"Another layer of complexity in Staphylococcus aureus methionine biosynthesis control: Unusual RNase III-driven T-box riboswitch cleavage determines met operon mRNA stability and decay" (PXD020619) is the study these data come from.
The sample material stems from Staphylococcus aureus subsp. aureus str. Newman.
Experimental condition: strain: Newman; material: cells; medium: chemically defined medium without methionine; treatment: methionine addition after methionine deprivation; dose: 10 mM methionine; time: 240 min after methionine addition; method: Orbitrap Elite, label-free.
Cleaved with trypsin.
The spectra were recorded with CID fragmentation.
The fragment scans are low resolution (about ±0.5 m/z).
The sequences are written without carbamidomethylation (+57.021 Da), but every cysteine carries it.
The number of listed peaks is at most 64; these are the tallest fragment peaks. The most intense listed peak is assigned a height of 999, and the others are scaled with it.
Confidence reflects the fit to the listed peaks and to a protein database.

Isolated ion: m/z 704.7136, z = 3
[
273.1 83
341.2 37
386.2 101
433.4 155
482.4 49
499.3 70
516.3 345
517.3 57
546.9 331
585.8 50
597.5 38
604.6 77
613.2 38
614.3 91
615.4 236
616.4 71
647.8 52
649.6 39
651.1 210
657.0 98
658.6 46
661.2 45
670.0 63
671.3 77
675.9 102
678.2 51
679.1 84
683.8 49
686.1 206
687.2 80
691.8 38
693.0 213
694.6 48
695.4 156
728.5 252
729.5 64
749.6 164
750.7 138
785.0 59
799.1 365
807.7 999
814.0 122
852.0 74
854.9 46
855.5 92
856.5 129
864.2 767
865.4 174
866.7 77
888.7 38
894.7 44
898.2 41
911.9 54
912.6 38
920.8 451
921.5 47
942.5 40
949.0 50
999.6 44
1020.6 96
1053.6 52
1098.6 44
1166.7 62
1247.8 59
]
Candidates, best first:
#1 SGQLINEYDKVHLVPMLR | 0.99
Modifications: none
Molecular formula: C94H154N26O27S
Calculated monoisotopic mass: 2111.1197 Da
Precursor mass error: -0.4 ppm
Bonds covered: 12 of 17
Observed mass: 2111.119 Da
Order not fixed by the main ion series: N6-E7, K10-V11, P15-R18
Fragment annotation: y4 = 516.3 | y5 = 615.4 | y6 = 728.5 | y7^2+ = 433.4 | y9^2+ = 546.9 | y10^2+ = 604.6 | y11^2+ = 686.1 | y13^2+ = 807.7 | y14^2+ = 864.2 | y15^2+ = 920.8 | y15^3+ = 614.3 | y16^3+ = 657.0 | y17^3+ = 675.9 | b3 = 273.1 | b4 = 386.2 | b9 = 1020.6 | b11 = 1247.8 | b12^2+ = 693.0 | b13^2+ = 749.6 | b14^2+ = 799.1 | y4 isotope = 517.3 | y5 isotope = 616.4 | y6 isotope = 729.5